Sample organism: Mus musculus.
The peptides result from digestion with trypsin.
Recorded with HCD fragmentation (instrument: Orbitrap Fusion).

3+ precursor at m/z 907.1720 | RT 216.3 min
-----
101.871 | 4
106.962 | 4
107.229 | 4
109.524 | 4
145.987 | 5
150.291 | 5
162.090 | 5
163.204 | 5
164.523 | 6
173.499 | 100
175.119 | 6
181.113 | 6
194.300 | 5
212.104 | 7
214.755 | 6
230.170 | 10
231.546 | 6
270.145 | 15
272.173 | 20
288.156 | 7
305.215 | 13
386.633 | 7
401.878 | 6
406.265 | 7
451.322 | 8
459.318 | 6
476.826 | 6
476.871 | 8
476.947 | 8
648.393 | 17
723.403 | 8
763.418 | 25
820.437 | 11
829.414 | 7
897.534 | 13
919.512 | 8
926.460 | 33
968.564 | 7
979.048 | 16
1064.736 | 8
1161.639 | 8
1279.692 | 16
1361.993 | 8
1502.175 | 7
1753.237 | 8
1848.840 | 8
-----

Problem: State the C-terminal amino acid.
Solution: Arginine [R].

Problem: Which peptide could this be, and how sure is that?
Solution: (+304.21)-TLEN(+0.98)GVLELSK(+304.21)PLGEEEPR
Reliability: 0.99

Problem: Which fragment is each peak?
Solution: 926.460 [y8], 763.418 [b4], 272.173 [y2], 648.393 [b3], 979.048 [y15²⁺], 897.534 [b11²⁺], 305.215 [tag ion], 820.437 [b5], 1161.639 [b8], 723.403 [y10²⁺], 919.512 [b6], 406.265 [b1], 829.414 [y7], 175.119 [y1]

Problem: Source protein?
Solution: Nestin (Nes, Q6P5H2), residues 597 to 615.